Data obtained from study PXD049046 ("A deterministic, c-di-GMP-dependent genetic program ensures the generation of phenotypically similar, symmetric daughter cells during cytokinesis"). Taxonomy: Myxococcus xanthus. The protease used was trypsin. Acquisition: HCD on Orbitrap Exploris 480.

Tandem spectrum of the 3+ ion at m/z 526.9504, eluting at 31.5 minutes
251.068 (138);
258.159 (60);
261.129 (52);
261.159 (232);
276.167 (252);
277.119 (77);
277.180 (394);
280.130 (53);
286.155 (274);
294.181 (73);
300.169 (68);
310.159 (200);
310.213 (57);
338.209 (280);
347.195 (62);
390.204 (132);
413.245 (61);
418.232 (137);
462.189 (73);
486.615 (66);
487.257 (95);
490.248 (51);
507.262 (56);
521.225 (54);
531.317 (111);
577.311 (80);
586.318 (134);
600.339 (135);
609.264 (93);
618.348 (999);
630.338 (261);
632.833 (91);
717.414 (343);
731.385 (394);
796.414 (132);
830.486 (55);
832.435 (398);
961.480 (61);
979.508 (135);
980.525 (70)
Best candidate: IFEPLFTTK(+226.08)TR
P(correct): 0.90
Mods: biotinylation on K9
Calculated monoisotopic mass: 1577.8276 Da
Precursor error: +1.1 ppm
Share of listed intensity explained: 36%
Cleavages seen: 8 of 10
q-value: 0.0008
Peak labels:
251.068 (138) (?);
258.159 (60) (y2-H2O);
261.129 (52) (?);
261.159 (232) (b2);
276.167 (252) (y2);
277.119 (77) (?);
277.180 (394) (?);
280.130 (53) (?);
286.155 (274) (?);
294.181 (73) (?);
300.169 (68) (?);
310.159 (200) (?);
310.213 (57) (?);
338.209 (280) (?);
347.195 (62) (?);
390.204 (132) (b3);
413.245 (61) (?);
418.232 (137) (?);
462.189 (73) (?);
486.615 (66) (?);
487.257 (95) (b4);
490.248 (51) (y6^2+);
507.262 (56) (?);
521.225 (54) (?);
531.317 (111) (?);
577.311 (80) (?);
586.318 (134) (y8-H2O^2+);
600.339 (135) (b5);
609.264 (93) (?);
618.348 (999) (?);
630.338 (261) (y3);
632.833 (91) (?);
717.414 (343) (?);
731.385 (394) (y4);
796.414 (132) (?);
830.486 (55) (?);
832.435 (398) (y5);
961.480 (61) (y6-H2O);
979.508 (135) (y6);
980.525 (70) (?)